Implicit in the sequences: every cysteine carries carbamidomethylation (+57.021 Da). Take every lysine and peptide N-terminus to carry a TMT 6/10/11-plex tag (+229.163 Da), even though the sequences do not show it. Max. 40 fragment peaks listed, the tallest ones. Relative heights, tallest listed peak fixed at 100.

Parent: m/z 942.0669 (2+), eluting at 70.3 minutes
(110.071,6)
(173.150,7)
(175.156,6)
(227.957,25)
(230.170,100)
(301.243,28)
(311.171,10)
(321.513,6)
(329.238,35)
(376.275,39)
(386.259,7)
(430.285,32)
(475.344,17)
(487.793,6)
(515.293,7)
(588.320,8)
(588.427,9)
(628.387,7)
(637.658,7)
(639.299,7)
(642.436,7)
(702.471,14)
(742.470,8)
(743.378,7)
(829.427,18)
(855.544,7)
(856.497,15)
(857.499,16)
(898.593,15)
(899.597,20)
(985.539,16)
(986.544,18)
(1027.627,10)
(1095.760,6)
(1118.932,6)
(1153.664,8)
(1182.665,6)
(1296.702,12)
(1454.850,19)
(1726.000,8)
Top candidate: VTPTLDEPVNIVK, high, 99%
Mods: only the fixed ones | Molecular formula: C80[13C]8H149N17[15N]2O25 | Backbone bonds with an ion: 9 of 12 | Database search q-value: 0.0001
Fragment matches: 376.28 = y1; 475.34 = y2; 588.43 = y3; 702.47 = y4; 898.59 = y6; 1027.63 = y7; 329.24 = b1; 430.29 = b2; 628.39 = b4; 856.50 = b6; 985.54 = b7; 301.24 = a1; 311.17 = internal PVN; 230.17 = cleaved tag; 857.50 = b6 isotope; 986.54 = b7 isotope

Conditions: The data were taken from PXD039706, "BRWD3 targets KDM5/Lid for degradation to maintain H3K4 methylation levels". The biological material was derived from Drosophila melanogaster. Sample details: material: embryos; time: 18-24 h after egg laying; extract: anti-HA immunoprecipitation; mixed conditions: BRWD3-HA IP and Oregon-R control IP, 3 replicates each. The digesting enzyme was trypsin. Instrument: Orbitrap Fusion (fragmentation by HCD).